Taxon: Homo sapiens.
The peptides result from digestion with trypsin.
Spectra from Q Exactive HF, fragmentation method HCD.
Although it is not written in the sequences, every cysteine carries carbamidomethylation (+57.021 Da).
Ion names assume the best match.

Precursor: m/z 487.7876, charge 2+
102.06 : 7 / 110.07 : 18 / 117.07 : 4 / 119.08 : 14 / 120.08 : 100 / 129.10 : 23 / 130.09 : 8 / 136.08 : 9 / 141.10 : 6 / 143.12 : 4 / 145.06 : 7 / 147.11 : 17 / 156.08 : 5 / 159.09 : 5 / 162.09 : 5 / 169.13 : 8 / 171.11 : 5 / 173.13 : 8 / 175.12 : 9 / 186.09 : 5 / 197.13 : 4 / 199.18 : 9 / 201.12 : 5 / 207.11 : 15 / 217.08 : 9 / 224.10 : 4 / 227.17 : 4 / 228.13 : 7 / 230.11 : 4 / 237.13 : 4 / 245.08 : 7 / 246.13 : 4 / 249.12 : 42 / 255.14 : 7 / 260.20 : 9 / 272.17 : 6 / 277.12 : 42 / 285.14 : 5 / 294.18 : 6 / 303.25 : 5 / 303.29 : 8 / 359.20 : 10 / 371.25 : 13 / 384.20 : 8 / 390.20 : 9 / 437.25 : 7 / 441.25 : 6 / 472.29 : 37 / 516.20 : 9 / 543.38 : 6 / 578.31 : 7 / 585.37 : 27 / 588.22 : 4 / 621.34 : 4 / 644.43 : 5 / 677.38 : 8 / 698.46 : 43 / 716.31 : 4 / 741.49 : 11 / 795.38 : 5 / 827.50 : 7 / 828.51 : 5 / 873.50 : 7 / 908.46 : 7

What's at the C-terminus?
Residue: arginine (R).

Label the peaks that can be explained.
Imm-F (120.08), y6+ (698.46), b2+ (277.12), a2+ (249.12), y4+ (472.29), y5+ (585.37), y3+ (359.20), y1+ (175.12), int. LI-CO (199.18), b3+ (390.20), int. LS-CO (173.13), y4-NH3++ (228.13), y2-NH3+ (255.14), Imm-E (102.06), y7+ (827.50), y2+ (272.17), int. LS (201.12), int. LI (227.17)

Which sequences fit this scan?
FELILSPR
ID confidence: almost certain

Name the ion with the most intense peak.
The peak at m/z 120.08 comes from Imm-F, that is, the immonium ion of phenylalanine.

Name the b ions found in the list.
b2 and b3.